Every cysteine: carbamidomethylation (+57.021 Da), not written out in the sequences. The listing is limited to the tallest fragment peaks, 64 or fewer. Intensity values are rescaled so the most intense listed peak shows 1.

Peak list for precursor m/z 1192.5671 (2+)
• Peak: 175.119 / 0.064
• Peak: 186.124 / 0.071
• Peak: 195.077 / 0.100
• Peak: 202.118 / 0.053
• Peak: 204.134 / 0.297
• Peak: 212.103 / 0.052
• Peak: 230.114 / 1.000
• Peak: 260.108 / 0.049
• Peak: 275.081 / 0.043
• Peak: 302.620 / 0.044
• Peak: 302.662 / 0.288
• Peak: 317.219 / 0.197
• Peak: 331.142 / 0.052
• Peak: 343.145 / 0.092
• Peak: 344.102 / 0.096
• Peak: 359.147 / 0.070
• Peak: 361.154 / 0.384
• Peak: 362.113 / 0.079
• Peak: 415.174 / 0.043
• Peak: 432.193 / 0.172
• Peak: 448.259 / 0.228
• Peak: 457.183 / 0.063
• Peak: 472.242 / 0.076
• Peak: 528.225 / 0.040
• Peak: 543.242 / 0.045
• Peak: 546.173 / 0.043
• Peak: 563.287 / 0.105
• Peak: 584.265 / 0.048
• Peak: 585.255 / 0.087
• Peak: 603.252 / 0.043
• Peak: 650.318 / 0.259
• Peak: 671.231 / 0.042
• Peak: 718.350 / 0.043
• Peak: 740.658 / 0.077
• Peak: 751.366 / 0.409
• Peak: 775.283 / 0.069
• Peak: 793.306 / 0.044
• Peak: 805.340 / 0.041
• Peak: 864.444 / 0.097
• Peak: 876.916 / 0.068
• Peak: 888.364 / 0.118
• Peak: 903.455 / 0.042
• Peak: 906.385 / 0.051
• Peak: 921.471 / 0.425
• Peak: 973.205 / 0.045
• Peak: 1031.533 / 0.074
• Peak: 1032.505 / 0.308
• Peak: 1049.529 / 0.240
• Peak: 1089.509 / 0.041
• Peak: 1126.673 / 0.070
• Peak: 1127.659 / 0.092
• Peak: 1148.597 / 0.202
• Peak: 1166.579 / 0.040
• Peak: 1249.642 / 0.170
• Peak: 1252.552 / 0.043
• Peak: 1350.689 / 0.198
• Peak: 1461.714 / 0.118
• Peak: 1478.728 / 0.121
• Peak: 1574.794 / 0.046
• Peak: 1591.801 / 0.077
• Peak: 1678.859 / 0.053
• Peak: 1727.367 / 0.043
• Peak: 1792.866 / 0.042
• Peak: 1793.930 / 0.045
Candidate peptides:
1. TQMACGGSIQTTVQGLTSDMLGK (prob. 0.99)
PTMs: only the fixed ones
Calculated monoisotopic mass: 2383.1182 Da
Precursor mass error: +0.6 ppm
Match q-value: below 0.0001
Protein: T-complex protein 1 subunit eta (EmuJ_000576700, A0A068Y841)
Residues: 322-344
Organism: Echinococcus multilocularis
Observed mass: 2383.120 Da
Residues the ladder does not order: T1-Q2, C5-G7, S8-I9, G22-K23
Peak annotations: 230.114 is b2 | 921.471 is y9 | 751.366 is y7 | 361.154 is b3 | 1032.505 is y10-NH3 | 204.134 is y2 | 650.318 is y6 | 1049.529 is y10 | 448.259 is y4 | 1148.597 is y11 | 1350.689 is y13 | 317.219 is y3 | 432.193 is b4 | 1249.642 is y12 | 888.364 is b9-H2O | 1461.714 is y14-NH3 | 563.287 is y5 | 864.444 is y8 | 343.145 is b3-H2O | 362.113 is int(CGGS) | 186.124 is y2-H2O | 775.283 is b8-H2O | 1678.859 is y16 | 202.118 is a2 | 331.142 is int(QMA) | 212.103 is b2-H2O | 906.385 is b9 | 260.108 is int(QM) | 275.081 is int(CGG) | 903.455 is y9-H2O

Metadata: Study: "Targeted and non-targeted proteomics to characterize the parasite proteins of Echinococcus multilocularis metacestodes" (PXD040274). The sample was taken from Echinococcus multilocularis. The study characterises the proteome of in vitro grown Echinococcus multilocularis metacestodes, comparing vesicle tissue, vesicle fluid and conditioned culture medium, plus vesicle fluid from infected mice, and uses targeted proteomics to follow uptake of HA-tagged antigen B subunits. The sample: material: metacestode vesicle tissue; method: nanoLC C18, Q Exactive, data-dependent label-free. The protein sample was treated with trypsin for digestion. The fragments were produced by HCD.